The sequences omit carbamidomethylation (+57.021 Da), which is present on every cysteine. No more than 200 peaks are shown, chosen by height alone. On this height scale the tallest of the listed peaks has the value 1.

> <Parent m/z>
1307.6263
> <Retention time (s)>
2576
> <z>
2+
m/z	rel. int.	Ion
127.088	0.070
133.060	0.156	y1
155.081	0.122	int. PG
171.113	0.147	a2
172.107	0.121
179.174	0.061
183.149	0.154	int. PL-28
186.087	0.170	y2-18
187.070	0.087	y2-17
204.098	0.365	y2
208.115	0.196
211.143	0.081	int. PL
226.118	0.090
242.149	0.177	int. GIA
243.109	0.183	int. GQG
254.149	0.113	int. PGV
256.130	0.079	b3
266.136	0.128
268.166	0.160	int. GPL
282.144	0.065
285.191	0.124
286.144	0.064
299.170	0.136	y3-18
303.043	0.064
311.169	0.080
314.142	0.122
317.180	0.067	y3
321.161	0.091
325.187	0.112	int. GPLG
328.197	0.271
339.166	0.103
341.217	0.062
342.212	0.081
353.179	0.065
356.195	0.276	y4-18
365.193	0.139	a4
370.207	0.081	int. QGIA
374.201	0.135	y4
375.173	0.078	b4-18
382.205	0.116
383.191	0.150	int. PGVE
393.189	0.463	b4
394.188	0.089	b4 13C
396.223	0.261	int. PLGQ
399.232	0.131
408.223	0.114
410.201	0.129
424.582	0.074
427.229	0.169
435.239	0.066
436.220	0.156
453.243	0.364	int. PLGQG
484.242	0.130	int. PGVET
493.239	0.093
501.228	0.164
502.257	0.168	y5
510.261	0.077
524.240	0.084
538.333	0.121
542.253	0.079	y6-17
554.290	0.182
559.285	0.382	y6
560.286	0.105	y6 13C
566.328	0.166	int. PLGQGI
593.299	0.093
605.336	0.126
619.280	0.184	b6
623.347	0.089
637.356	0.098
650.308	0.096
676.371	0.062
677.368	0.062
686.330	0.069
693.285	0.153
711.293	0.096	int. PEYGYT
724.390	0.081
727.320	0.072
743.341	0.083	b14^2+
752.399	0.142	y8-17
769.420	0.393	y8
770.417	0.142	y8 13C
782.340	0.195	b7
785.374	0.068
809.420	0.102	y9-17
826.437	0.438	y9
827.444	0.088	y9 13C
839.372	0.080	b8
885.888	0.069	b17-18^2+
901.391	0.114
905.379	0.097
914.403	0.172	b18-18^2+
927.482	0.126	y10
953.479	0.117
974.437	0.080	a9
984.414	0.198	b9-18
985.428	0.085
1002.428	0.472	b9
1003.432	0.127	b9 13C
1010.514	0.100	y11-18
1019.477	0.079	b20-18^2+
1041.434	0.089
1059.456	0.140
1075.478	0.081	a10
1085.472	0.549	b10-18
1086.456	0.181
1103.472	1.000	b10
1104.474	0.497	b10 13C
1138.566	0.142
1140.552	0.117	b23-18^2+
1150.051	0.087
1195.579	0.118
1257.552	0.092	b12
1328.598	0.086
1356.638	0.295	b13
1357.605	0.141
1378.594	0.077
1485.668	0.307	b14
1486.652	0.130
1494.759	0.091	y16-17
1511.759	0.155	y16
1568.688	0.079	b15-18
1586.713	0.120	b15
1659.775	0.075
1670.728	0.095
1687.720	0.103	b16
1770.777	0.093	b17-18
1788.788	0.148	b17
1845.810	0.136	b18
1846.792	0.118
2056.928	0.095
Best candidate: TPGHPEYGYTPGVETTTGPLGQGIAN
Estimated probability: 99%
Modifications: none
Formula: C115H172N30O40
Error: +1.3 ppm
Matched intensity: 66%
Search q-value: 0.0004
Measured neutral mass: 2613.238 Da
Termini: one end was not made by the enzyme
Order not fixed by the main ion series: T1-G3, P5-E6, P11-G12, P19-L20

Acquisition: Digested with trypsin. Spectra were acquired by HCD fragmentation; the instrument was Q Exactive.